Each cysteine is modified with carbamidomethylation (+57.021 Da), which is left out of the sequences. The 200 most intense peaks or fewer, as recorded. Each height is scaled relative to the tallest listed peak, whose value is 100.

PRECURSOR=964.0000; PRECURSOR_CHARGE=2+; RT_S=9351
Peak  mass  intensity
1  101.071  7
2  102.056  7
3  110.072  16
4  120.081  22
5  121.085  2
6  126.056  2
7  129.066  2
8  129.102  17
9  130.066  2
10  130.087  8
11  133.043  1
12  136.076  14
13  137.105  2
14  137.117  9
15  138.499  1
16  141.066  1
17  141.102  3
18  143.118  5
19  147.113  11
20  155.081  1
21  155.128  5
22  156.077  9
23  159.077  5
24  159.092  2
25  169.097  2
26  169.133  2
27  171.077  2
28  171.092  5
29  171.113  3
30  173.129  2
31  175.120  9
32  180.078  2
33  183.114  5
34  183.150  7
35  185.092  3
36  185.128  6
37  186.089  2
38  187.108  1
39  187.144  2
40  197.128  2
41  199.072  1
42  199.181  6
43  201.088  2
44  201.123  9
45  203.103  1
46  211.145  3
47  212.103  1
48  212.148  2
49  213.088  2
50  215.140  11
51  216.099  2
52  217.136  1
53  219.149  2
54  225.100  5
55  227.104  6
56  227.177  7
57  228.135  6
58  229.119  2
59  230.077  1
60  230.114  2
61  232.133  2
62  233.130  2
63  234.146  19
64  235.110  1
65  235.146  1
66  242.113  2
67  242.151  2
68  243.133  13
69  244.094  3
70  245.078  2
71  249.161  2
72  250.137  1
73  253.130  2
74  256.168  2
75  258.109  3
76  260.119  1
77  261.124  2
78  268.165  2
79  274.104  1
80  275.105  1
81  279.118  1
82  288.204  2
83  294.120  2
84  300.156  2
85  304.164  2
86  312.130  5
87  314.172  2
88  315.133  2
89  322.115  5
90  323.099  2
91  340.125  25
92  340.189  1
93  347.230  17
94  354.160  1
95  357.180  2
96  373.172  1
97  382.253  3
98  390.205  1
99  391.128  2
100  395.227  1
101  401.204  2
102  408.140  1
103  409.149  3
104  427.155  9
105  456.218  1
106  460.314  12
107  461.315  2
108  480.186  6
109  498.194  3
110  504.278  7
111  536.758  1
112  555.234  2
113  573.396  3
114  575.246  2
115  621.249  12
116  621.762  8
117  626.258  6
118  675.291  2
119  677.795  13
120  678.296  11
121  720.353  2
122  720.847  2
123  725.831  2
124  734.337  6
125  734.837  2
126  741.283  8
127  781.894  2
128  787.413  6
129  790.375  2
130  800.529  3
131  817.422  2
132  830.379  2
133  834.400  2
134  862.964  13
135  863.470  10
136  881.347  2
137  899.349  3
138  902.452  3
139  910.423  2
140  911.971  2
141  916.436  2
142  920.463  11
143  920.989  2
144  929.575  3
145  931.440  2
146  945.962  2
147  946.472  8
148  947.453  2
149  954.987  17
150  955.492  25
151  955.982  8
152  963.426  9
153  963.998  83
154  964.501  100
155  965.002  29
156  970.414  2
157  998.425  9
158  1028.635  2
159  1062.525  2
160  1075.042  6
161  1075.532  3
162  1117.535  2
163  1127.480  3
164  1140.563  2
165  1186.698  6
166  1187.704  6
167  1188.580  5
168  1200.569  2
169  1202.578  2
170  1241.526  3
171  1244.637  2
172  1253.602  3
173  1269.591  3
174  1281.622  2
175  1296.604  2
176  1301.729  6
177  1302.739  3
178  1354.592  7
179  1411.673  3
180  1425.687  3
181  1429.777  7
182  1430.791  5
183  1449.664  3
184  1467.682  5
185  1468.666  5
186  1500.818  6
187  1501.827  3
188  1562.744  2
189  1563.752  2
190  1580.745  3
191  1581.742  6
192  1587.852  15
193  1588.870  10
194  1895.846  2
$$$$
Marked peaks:
ion	m/z
immonium Q	101.07
immonium E	102.06
immonium H	110.07
y1-H2O	129.10
y1-NH3	130.09
internal-SA-H2O	141.07
internal-AV-CO	143.12
y1	147.11
internal-SA	159.08
internal-AV	171.11
internal-LS-CO	173.13
internal-LS-H2O	183.11
internal-LL-CO	199.18
internal-LS	201.12
internal-QD-CO	216.10
internal-HS	225.10
internal-LL	227.18
internal-NL	228.14
internal-VE	229.12
y2	234.15
internal-QD	244.09
internal-DSA	274.10
internal-AVE	300.16
a3	312.13
b3-H2O	322.12
b3-NH3	323.10
b3	340.13
y3	347.23
internal-ENL	357.18
internal-DSAV	373.17
b4-H2O	409.15
b4	427.16
y4	460.31
y4 iso1	461.32
b5-H2O	480.19
b5	498.19
b11-H2O^2	555.23
y5	573.40
b12^2	621.25
b6	626.26
b13^2	677.80
b13^2 iso1	678.30
b14-NH3^2	725.83
b14^2	734.34
b14^2 iso1	734.84
b7	741.28
y7	800.53
y16^2	862.96
y16^2 iso1	863.47
b9-H2O	881.35
b9	899.35
y17-NH3^2	911.97
y17^2	920.46
y8	929.58
precursor-H2O^2	954.99
precursor-NH3^2	955.49
precursor^2	964.00
precursor^2 iso1	964.50
precursor^2 iso2	965.00
b10	998.43
y9	1028.64
b11	1127.48
y11	1186.70
y11 iso1	1187.70
b12	1241.53
y12	1301.73
y12 iso1	1302.74
b13	1354.59
y13	1429.78
y13 iso1	1430.79
b14-H2O	1449.66
b14	1467.68
y14	1500.82
y14 iso1	1501.83
b15-H2O	1562.74
b15-H2O iso1	1563.75
b15	1580.75
y15	1587.85
Putative IDs:
#1 SN[+0.9840]HSAQDSAVENLLLLSK, 99%
Formula: C81H135N23O31 | Calculated mass: 1925.9694 Da | Error: +8.3 ppm | Observed mass: 1925.985 Da

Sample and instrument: The analysed material came from Homo sapiens. The sample: material: formalin-fixed paraffin-embedded tumor tissue; clinical group: diffuse large B-cell lymphoma; mixed: patient tumor and super-SILAC cell line standard; extract: tryptic peptides, strong anion exchange fractionation. Digestion was done with trypsin. For these spectra the fragmentation method was HCD.